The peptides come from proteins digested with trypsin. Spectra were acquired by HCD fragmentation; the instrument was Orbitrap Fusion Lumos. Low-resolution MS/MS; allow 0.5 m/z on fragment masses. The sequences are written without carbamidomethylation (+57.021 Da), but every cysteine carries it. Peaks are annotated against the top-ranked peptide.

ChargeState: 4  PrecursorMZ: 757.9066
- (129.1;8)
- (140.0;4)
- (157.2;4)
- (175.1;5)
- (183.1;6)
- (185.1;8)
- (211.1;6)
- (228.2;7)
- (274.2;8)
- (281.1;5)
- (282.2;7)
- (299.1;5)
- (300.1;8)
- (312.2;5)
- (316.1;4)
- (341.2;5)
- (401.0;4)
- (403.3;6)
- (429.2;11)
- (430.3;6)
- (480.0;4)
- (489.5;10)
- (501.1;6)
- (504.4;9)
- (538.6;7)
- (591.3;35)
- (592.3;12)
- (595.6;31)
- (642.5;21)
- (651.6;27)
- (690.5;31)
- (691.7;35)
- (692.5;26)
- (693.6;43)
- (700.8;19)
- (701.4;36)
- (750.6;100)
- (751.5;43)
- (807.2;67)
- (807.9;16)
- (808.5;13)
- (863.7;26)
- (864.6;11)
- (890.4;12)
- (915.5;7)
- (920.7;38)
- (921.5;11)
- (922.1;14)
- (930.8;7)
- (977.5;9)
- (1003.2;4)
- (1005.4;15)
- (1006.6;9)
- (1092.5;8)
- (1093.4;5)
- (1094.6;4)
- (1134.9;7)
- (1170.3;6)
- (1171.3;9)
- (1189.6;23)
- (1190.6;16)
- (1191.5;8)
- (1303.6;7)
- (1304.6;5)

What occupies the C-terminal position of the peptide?
Arginine, written R.

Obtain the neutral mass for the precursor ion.
That works out to 3027.597 Da: (m/z − 1.00728) × 4.

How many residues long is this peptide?
Length: 27 residues.

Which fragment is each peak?
y1 at 175.1; y2 at 274.2; y3 at 403.3; y4 at 504.4; y5 at 591.3; y6 at 690.5; y8 at 890.4; y9 at 1005.4; y10 at 1092.5; y11 at 1189.6; y11^2+ at 595.6; y12 at 1303.6; y17^2+ at 915.5; b8^2+ at 480.0; b11^2+ at 651.6; b13^2+ at 750.6; b14^2+ at 807.2; b15^2+ at 863.7; b16^2+ at 920.7; b21^2+ at 1170.3; y1-H2O at 157.2; b11-H2O^2+ at 642.5; b12^2+ or y13-NH3^2+ at 700.8; y5 iso1 at 592.3; y9 iso1 at 1006.6; y10 iso1 at 1093.4; y11 iso1 at 1190.6; y12 iso1 at 1304.6

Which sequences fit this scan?
ILHHRSDVLETVVLINPSDEAVSTEVR
Probability: 99%
Close rivals: -